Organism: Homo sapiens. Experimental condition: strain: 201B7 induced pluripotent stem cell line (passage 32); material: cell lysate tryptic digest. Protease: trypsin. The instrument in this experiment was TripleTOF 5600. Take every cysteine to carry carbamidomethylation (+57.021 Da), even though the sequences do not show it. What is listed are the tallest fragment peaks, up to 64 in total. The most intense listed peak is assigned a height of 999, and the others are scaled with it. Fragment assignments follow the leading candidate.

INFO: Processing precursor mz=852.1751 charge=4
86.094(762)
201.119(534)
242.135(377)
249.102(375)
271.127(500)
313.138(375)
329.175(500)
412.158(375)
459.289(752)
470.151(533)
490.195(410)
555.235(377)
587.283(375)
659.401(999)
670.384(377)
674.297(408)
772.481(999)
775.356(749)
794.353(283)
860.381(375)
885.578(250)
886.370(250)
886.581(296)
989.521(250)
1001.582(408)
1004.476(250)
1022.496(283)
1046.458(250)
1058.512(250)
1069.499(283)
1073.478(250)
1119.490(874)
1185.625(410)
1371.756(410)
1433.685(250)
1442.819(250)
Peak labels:
mz,ion
459.289,y4
659.401,y6
772.481,y7
885.578,y8
1371.756,y12
587.283,b5
674.297,b6
775.356,b7
1004.476,b10
1119.490,b11
86.094,immonium L/I
Peptide call: DRLSDSTTGADSLLDISSEADQQDLLSLLQAK (90%)
Modified residues: none
Theoretical neutral mass: 3404.6795 Da
Matched intensity: 44%
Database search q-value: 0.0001
Source protein: Ankycorbin (RAI14, Q9P0K7)
Taxon: Homo sapiens